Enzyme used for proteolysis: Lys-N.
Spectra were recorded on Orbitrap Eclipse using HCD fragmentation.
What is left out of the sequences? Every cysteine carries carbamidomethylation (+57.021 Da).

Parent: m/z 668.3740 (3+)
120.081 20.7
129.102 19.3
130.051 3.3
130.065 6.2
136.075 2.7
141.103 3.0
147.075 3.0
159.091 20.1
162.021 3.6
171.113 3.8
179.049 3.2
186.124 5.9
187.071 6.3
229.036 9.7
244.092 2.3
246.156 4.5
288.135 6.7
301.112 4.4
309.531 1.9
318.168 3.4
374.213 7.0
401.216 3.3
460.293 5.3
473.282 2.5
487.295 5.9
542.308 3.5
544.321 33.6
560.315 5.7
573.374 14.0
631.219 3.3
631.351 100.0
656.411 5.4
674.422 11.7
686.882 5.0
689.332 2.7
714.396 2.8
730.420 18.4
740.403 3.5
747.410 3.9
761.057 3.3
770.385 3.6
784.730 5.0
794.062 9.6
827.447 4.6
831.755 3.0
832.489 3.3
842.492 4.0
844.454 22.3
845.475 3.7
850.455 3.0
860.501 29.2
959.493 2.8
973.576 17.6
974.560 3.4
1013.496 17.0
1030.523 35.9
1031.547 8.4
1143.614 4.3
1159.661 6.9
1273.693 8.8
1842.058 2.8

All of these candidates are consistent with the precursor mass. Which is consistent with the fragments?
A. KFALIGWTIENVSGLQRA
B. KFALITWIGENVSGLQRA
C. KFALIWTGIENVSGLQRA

Answer: B

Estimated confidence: 99%
Peaks accounted for: 246.156 y2, 374.213 y3, 487.295 y4, 544.321 y5, 631.351 y6, 730.420 y7, 844.454 y8, 1030.523 y10, 1143.614 y11, 460.293 b4, 573.374 b5, 674.422 b6, 860.501 b7, 973.576 b8, 1159.661 b10, 1273.693 b11, 686.882 b12^2, 1013.496 y10-NH3, 656.411 b6-H2O, 842.492 b7-H2O, 171.113 int. IG, 187.071 int. GE, 244.092 int. EN, 288.135 int. TW, 301.112 int. GEN, 401.216 int. ITW, 120.081 Imm-F, 159.091 Imm-W